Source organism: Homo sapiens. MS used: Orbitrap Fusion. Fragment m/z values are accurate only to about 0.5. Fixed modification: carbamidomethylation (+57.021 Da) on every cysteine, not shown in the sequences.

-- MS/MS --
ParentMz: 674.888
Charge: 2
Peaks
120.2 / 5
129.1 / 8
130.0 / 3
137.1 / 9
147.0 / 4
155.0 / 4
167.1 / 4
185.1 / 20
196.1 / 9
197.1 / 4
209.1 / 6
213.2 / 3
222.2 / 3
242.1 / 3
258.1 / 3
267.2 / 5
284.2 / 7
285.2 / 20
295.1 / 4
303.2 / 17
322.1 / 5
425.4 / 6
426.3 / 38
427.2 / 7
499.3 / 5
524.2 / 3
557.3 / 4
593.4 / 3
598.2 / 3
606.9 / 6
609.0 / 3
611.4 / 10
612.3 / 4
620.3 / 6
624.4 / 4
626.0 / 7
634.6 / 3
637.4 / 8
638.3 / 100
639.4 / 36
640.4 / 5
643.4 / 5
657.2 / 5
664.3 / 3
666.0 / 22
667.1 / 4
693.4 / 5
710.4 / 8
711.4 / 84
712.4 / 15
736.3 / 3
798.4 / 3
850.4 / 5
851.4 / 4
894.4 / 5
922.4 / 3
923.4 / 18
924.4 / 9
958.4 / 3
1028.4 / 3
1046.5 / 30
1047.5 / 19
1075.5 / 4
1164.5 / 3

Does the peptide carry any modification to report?
Yes, it carries a heavy SILAC label on K1, a heavy SILAC label on R2 and a heavy SILAC label on R11.

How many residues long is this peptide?
Length: 11 residues.

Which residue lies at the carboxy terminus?
Arginine, R.

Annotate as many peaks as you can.
185.1 y1, 426.3 y3, 638.3 y5, 850.4 y7, 1046.5 y9, 606.9 y10++, 303.2 b2, 499.3 b4, 711.4 b6, 923.4 b8, 1164.5 b10, 167.1 y1-H2O, 295.1 y2-H2O, 620.3 y5-H2O, 736.3 y6-NH3, 285.2 b2-H2O, 693.4 b6-H2O, 666.0 p-H2O++, 427.2 y3 M+1, 639.4 y5 M+1, 712.4 b6 M+1, 924.4 b8 M+1, 1047.5 y9 M+1

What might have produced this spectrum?
K[Label:13C(6)15N(2)]R[Label:13C(6)15N(4)]PVPDPDLQR[Label:13C(6)15N(4)]
Estimated probability: 99%

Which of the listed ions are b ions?
b2, b4, b6, b8 and b10.